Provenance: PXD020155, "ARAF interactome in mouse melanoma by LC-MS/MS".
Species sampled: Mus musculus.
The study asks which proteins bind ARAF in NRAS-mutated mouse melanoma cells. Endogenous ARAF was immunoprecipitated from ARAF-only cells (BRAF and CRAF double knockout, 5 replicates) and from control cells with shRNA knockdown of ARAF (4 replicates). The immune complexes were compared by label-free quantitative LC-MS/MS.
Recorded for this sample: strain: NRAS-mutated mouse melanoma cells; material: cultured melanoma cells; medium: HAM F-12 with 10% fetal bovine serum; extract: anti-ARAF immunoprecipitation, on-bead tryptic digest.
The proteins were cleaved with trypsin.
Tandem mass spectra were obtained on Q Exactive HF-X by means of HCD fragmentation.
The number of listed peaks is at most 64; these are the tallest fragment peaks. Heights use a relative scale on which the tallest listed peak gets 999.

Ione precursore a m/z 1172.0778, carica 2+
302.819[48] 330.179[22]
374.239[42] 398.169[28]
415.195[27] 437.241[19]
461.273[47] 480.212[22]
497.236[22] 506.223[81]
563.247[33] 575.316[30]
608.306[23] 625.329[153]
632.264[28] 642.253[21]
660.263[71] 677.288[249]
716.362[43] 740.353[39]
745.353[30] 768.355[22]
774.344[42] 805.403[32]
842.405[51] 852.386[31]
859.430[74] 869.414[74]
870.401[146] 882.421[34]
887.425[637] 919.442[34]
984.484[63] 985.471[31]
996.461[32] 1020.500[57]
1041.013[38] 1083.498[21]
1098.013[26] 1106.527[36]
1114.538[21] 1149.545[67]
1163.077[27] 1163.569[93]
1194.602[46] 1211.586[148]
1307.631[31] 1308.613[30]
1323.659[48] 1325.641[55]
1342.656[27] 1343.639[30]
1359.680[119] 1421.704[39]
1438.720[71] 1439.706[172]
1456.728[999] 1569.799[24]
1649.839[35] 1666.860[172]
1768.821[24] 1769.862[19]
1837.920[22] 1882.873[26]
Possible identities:
1. FDKDGNPLPPLETNTENSKNL (confidence 99%)
Calculated monoisotopic mass: 2342.1390 Da; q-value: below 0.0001; Protein: BC005685 protein (BC005685, Q99J11); Neutral mass: 2342.141 Da
Fragment ions: y3 = 374.24, y4 = 461.27, y5 = 575.32, y7 = 805.40, y8 = 919.44, y9 = 1020.50, y10 = 1149.55, y12 = 1359.68, y13 = 1456.73, y14 = 1569.80, y15 = 1666.86, y17 = 1837.92, y19++ = 1041.01, b4 = 506.22, b5 = 563.25, b6 = 677.29, b7 = 774.34, b8 = 887.43, b9 = 984.48, b11 = 1194.60, b12 = 1323.66, b16 = 1768.82, b17 = 1882.87, b18++ = 985.47, b20++ = 1106.53, y12-NH3 = 1342.66, y13-H2O = 1438.72, y13-NH3 = 1439.71, y15-NH3 = 1649.84, b6-NH3 = 660.26, b8-H2O = 869.41, b8-NH3 = 870.40, b20-NH3++ = 1098.01, a8 = 859.43, parent-H2O++ = 1163.08, parent-NH3++ = 1163.57, int NSK = 330.18, int KDGN = 415.20, int PPLE = 437.24